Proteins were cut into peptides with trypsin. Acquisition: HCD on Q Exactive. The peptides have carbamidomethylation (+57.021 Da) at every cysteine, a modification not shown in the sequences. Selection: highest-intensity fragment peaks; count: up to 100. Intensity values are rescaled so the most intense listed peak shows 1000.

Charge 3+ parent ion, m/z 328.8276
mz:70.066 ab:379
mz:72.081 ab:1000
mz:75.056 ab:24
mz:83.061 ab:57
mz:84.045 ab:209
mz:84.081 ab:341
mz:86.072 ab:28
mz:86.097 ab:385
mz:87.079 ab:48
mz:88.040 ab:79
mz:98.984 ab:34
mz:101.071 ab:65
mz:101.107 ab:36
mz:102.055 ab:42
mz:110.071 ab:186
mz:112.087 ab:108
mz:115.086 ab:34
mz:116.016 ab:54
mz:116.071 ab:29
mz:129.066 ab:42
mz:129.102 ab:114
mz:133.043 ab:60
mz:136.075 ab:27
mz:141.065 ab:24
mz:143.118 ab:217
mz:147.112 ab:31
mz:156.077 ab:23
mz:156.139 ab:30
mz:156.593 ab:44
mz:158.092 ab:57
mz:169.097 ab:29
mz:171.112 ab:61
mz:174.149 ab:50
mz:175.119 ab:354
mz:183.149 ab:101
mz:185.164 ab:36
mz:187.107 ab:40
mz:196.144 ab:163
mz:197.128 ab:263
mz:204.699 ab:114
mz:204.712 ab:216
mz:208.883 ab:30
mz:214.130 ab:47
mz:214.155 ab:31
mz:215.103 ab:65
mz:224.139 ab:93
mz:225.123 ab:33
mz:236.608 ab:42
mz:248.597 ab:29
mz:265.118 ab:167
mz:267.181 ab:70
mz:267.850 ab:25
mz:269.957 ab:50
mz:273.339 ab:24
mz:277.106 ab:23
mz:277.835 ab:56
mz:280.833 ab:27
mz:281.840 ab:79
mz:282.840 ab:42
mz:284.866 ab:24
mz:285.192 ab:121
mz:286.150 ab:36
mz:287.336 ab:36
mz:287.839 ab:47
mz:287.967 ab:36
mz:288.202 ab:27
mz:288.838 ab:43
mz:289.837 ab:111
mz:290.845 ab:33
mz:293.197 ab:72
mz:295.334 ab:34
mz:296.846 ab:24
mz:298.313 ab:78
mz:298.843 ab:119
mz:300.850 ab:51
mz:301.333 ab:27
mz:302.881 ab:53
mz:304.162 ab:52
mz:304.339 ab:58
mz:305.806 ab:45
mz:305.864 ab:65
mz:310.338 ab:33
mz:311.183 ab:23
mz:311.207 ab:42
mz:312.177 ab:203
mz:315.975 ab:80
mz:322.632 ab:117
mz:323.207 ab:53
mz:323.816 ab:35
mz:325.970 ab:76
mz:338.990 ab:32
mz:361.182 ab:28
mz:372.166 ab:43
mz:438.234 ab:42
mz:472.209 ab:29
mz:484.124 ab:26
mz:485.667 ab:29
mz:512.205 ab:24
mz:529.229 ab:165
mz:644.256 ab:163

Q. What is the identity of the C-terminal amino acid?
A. Residue: arginine (R).

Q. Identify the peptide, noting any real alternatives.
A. QLVDGCHR, probability 99%

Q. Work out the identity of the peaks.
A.
| m/z | ion |
|---|---|
| 175.119 | y1 |
| 312.177 | y2 |
| 156.593 | y2^2 |
| 472.209 | y3 |
| 236.608 | y3^2 |
| 529.229 | y4 |
| 265.118 | y4^2 |
| 644.256 | y5 |
| 322.632 | y5^2 |
| 372.166 | y6^2 |
| 158.092 | y1-17 |
| 512.205 | y4-17 |
| 224.139 | b2-18 |
| 225.123 | b2-17 |
| 323.207 | b3-18 |
| 438.234 | b4-18 |
| 101.071 | a1 |
| 214.155 | a2 |
| 72.081 | V immonium |
| 84.045 | Q-17 immonium |
| 86.097 | L/I immonium |
| 88.040 | D immonium |
| 110.071 | H immonium |
| 112.087 | R-17 immonium |
| 133.043 | C(cam) immonium |